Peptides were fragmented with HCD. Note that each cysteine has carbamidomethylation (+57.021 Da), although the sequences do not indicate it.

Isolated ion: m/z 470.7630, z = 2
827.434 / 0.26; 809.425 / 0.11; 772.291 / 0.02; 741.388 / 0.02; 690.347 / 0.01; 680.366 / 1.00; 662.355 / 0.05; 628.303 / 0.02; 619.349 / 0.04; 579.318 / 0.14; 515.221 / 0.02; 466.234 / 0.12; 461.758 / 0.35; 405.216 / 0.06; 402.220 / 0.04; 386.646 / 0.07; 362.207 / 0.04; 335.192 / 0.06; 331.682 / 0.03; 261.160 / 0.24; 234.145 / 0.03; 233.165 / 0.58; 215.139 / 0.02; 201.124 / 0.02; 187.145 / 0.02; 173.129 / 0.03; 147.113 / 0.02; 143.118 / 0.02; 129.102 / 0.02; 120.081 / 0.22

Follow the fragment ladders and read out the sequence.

Precursor m/z 470.7630, charge 2+, neutral mass 939.511 Da.

y series, C-terminal end first, starting from the mass of water plus a proton (19.018):
y1 147.113: +128.095 = K
y2 234.145: +87.032 = S
y3 335.192: +101.047 = T
y4 466.234: +131.042 = M
y5 579.318: +113.084 = L/I
y6 680.366: +101.048 = T
y7 827.434: +147.068 = F
Whole peptide (MH+) minus the last y ion: 113.08 = L/I

b-ion ladder, read starting at the N-terminus, from a single proton (1.007):
b2 261.160: +260.153 = a gap that may be F + L/I (this step gives no order)
b3 362.207: +101.047 = T

matched_peptide = LFTLMTSK; calculated_mass = 939.510 Da. Telling L from I takes more than these masses.

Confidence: 0.99
Fragment ions:
- 680.37: y6
- 233.17: a2
- 461.76: p-H2O++
- 827.43: y7
- 261.16: b2
- 120.08: imm(F)
- 579.32: y5
- 466.23: y4
- 809.43: y7-H2O
- 335.19: y3
- 405.22: y7-H2O++
- 662.36: y6-H2O
- 362.21: b3
- 234.15: y2
- 331.68: y6-H2O++
- 147.11: y1
- 129.10: y1-H2O
- 215.14: int. TL
- 187.15: int. TL-CO